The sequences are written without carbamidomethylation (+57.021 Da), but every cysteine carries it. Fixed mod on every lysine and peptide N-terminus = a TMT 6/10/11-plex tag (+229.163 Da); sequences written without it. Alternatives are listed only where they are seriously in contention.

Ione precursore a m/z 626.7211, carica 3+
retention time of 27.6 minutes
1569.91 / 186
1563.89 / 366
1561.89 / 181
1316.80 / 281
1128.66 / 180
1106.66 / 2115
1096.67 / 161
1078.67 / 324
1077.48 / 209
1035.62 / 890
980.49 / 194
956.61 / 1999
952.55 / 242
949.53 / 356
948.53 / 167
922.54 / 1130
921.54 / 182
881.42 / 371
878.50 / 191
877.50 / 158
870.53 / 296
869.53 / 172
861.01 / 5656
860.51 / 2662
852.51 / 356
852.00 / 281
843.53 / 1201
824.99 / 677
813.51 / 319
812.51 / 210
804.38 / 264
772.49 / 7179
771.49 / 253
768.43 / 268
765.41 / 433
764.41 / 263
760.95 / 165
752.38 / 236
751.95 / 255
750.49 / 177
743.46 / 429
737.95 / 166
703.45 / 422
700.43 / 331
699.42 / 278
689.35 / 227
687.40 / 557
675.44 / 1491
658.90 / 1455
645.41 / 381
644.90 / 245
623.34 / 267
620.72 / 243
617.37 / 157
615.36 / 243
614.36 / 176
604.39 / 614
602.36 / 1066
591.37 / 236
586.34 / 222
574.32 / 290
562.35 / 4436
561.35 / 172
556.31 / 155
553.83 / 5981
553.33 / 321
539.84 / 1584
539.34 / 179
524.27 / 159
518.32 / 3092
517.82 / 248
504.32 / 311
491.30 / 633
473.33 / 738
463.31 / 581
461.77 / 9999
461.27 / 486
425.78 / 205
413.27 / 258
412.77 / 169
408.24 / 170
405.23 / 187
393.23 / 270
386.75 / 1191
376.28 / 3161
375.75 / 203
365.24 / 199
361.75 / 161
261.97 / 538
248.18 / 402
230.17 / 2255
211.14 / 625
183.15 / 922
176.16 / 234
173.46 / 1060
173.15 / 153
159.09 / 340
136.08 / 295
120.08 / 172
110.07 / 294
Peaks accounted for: 376.28 (y1 +K); 562.35 (y2 +W); 675.44 (y3 +L); 772.49 (y4 +P); 386.75 (y4^2+); 843.53 (y5 +A); 956.61 (y6 +L); 1128.66 (y8 +GD); 743.46 (y9^2+ +K); 393.23 (b1 +Y); 750.49 (b2 +K); 375.75 (b2^2+); 922.54 (b4 +GD); 461.77 (b4^2+); 1035.62 (b5 +L); 518.32 (b5^2+); 1106.66 (b6 +A); 553.83 (b6^2+); 602.36 (b7^2+ +P); 1316.80 (b8 +L); 658.90 (b8^2+); 751.95 (b9^2+ +W); 365.24 (a1); 1078.67 (a6); 620.72 (parent-H2O^3+); 183.15 (internal-PL-CO); 211.14 (internal-PL); 136.08 (immonium Y); 159.09 (immonium W); 230.17 (whole tag)
Top hit: YKGDLAPLWK, 99%
Modified residues: only the fixed ones
Elemental formula: C82[13C]12H147N16[15N]3O20
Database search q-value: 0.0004
Protein: Regulator of nonsense transcripts 1 (UPF1, Q92900)
Organism: Homo sapiens

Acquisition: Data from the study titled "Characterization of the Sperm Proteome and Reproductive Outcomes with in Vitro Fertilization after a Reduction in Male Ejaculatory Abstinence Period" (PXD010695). The sample originates from Homo sapiens. The sample: material: sperm from semen; clinical group: normal. The proteins had been digested by trypsin. Which instrument and fragmentation? Orbitrap Fusion and HCD.